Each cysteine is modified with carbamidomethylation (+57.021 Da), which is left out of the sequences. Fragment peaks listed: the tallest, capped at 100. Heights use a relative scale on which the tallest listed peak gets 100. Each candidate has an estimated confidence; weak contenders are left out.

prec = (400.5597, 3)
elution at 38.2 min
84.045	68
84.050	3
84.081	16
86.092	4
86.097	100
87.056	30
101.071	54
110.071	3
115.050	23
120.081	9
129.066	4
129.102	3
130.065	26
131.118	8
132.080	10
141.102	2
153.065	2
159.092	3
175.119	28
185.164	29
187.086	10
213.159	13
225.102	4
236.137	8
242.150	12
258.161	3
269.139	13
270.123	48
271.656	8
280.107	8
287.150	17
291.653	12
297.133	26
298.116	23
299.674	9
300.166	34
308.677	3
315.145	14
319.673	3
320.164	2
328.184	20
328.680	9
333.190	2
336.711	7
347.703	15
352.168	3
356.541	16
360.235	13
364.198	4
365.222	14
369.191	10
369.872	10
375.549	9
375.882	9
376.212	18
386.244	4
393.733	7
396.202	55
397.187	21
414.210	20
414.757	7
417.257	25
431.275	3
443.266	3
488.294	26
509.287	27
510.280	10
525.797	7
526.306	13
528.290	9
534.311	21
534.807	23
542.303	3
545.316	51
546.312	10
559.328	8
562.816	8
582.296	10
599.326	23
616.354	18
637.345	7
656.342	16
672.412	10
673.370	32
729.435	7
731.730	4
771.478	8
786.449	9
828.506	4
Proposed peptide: QWVLQQK(gg)R
Confidence: 99%
Alternatives: none
PTMs: a diglycine remnant of ubiquitin on K7
Molecular formula: C53H86N18O14
Calculated monoisotopic mass: 1198.6571 Da
Precursor mass error: +0.2 ppm
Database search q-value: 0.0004
Source protein: Outer kinetochore KNL1 complex subunit ZWINT (Zwint, Q9CQU5)
Position in protein: 161-168
Neutral mass: 1198.657 Da
Order not fixed by the main ion series: Q1-W2
Assigned peaks: 86.097 immonium L/I, 84.045 immonium Q-NH3, 396.202 b3-H2O, 101.071 a1, 545.316 y3, 673.370 y4, 185.164 internal-VL-CO, 175.119 y1, 509.287 b4-H2O, 297.133 b2-H2O, 417.257 y2, 298.116 b2-NH3, 397.187 b3-NH3, 414.210 b3, 287.150 a2, 656.342 y4-NH3, 315.145 b2, 213.159 internal-VL, 242.150 internal-LQ, 528.290 y3-NH3, 328.680 y4-NH3++, 786.449 y5, 637.345 b5-H2O, 393.733 y5++, 159.092 immonium W, 443.266 y6++

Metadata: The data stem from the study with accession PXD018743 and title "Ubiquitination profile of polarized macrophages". The sample was taken from Mus musculus. Sample conditions: material: macrophages; treatment: lipopolysaccharide; extract: K-ε-GG ubiquitin remnant peptide enrichment. The enzyme used for digestion was trypsin. Setup: Q Exactive, HCD.